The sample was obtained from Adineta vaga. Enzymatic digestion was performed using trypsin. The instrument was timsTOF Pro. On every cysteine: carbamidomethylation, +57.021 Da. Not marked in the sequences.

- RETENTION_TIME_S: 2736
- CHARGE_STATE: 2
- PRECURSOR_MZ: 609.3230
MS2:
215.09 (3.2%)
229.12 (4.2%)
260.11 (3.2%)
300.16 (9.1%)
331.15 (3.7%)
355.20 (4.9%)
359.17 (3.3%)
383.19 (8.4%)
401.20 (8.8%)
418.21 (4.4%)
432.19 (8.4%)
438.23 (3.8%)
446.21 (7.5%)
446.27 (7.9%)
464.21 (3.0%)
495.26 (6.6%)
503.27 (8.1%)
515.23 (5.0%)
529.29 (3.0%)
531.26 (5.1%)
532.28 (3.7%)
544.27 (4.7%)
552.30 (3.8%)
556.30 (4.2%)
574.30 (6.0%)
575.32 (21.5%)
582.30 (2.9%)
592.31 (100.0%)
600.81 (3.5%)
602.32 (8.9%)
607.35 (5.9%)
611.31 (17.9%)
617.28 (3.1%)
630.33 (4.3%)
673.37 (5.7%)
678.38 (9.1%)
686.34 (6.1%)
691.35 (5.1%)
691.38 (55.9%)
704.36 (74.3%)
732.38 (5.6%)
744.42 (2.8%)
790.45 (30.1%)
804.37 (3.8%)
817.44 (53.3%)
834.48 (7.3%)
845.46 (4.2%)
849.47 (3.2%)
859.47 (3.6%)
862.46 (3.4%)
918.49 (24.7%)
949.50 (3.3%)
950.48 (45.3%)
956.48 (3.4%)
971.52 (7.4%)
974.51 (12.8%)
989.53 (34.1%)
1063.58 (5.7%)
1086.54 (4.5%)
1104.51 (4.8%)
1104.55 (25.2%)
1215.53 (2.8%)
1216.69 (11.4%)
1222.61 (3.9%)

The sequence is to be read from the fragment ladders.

The precursor ion (m/z 609.3230, charge 2+) has a neutral mass of 1216.631 Da.

The y ions, taken from the C-terminus, build up from water plus a proton (19.018):
y ion 446.27: +427.25 = unidentified residues
y ion 575.32: +129.05 = E
y ion 704.36: +129.04 = E
y ion 817.44: +113.08 = L/I
y ion 918.49: +101.05 = T
y ion 989.53: +71.04 = A
y ion 1104.55: +115.02 = D
From: last y ion; to: whole peptide (MH+); difference: 113.09 = L/I

Stepping through the b ions from the N-terminus, beginning from a proton (1.007):
b2 229.12: +228.11 = a gap, perhaps D + L/I, or E + V, or M + P
b3 300.16: +71.04 = A
b4 401.20: +101.04 = T

Partial sequence: LDATLEE<gap 427.25>. Leu and Ile weigh the same, so both are written L.

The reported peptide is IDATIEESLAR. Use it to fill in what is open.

427.25 Da is SLAR, whose residues add up to 427.254.
The whole peptide comes to 1216.630 Da, against 1216.631 measured.

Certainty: very strong, 99%
Annotated peaks:
229.12  b2
300.16  b3
383.19  b4-H2O
401.20  b4
446.27  y4
544.27  y10-NH3 2+
575.32  y5
600.81  precursor-NH3 2+
686.34  y6-H2O
704.36  y6
817.44  y7
918.49  y8
971.52  y9-H2O
989.53  y9
1086.54  y10-H2O
1104.55  y10